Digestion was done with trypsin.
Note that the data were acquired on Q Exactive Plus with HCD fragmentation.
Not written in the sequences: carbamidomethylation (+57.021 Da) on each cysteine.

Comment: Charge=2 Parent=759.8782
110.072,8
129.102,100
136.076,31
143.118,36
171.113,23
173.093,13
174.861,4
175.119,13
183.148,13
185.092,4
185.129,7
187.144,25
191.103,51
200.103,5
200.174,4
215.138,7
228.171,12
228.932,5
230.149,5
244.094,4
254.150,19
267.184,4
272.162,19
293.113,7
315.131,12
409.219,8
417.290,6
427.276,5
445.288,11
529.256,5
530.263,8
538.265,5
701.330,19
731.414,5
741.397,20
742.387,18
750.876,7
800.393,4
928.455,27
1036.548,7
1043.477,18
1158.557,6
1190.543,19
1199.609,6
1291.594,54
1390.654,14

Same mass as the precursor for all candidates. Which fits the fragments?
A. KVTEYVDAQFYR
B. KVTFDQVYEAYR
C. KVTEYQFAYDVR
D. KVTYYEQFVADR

B
Matched b and y ions by option: 5 for A, 11 for B, 5 for C and 6 for D.

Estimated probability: 90%
What each peak is:
- 136.076: immonium Y
- 175.119: y1
- 200.174: a2
- 228.171: b2
- 409.219: y3
- 538.265: y4
- 701.330: y5
- 750.876: precursor-18^2
- 800.393: y6
- 928.455: y7
- 1043.477: y8
- 1190.543: y9
- 1291.594: y10
- 1390.654: y11